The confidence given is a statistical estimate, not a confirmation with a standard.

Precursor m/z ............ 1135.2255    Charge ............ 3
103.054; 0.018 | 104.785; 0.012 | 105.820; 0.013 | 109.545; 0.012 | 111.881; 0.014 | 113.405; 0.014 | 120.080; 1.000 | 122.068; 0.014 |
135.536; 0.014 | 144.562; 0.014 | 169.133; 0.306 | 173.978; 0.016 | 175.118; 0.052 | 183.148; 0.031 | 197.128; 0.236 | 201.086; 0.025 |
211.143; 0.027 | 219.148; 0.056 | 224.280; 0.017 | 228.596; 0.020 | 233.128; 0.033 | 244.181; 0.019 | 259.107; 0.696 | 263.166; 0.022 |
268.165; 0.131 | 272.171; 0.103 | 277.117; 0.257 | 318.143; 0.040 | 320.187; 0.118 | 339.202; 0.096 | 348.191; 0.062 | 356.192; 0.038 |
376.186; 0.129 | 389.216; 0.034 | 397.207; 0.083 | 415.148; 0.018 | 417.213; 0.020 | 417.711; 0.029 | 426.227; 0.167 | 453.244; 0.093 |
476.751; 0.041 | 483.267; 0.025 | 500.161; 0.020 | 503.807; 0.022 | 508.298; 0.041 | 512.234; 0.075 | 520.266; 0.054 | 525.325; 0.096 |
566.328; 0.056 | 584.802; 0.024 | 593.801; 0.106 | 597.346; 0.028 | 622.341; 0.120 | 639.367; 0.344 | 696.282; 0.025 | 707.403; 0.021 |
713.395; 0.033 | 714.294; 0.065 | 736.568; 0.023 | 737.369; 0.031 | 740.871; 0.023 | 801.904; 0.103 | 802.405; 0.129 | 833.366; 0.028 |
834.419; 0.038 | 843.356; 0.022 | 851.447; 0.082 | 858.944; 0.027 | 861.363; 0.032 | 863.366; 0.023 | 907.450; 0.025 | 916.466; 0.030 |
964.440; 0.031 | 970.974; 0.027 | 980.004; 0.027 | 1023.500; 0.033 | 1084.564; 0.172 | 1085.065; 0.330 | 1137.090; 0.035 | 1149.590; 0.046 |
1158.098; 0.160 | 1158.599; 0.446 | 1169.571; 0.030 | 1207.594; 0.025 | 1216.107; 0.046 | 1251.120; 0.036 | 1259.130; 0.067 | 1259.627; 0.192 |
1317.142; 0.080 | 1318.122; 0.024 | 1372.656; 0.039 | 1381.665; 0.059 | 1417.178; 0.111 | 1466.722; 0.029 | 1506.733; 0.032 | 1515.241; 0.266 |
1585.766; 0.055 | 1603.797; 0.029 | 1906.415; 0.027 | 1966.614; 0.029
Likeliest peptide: [Acetyl]-SFVPVAEDSDFPIQNLPYGVFSTPDNPRPR
Reliability: 90%
Elemental formula: C155H227N39O48
Matched intensity: 74%
Cleavages seen: 14 of 29
Species: Felis catus
Assignments:
m/z 120.080: immonium F
m/z 169.133: internal VP-CO
m/z 175.118: y1
m/z 183.148: internal PI-CO
m/z 197.128: internal VP
m/z 201.086: internal AE
m/z 211.143: internal PI
m/z 259.107: b2-H2O
m/z 263.166: y4 2+
m/z 268.165: internal PVA
m/z 272.171: y2
m/z 277.117: b2
m/z 318.143: internal PYG
m/z 320.187: y5 2+
m/z 339.202: internal PIQ
m/z 348.191: a3
m/z 356.192: internal IQN
m/z 376.186: b3
m/z 397.207: internal PVAE
m/z 417.213: internal PYGV
m/z 417.711: y7-NH3 2+
m/z 426.227: y7 2+
m/z 453.244: internal PIQN
m/z 476.751: y8 2+
m/z 508.298: y4-NH3
m/z 512.234: internal PVAED
m/z 520.266: y9 2+
m/z 525.325: y4
m/z 566.328: internal PIQNL
m/z 593.801: y10 2+
m/z 622.341: y5-NH3
m/z 639.367: y5
m/z 737.369: y6-NH3
m/z 801.904: y14 2+
m/z 802.405: y14 2+ 13C
m/z 834.419: y7-NH3
m/z 851.447: y7
m/z 970.974: y17-NH3 2+
m/z 1084.564: y19 2+
m/z 1085.065: y19 2+ 13C
m/z 1149.590: y20-NH3 2+
m/z 1158.098: y20 2+
m/z 1169.571: y10-NH3
m/z 1259.130: y22 2+
m/z 1259.627: y22 2+ 13C
m/z 1372.656: y24-NH3 2+
m/z 1585.766: y14-NH3

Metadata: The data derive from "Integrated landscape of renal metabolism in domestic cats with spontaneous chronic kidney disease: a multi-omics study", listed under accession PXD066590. The analysed material came from Felis catus. Experimental condition: material: kidney cortex. Peptides were generated by digestion with trypsin. The data come from Orbitrap Fusion Lumos.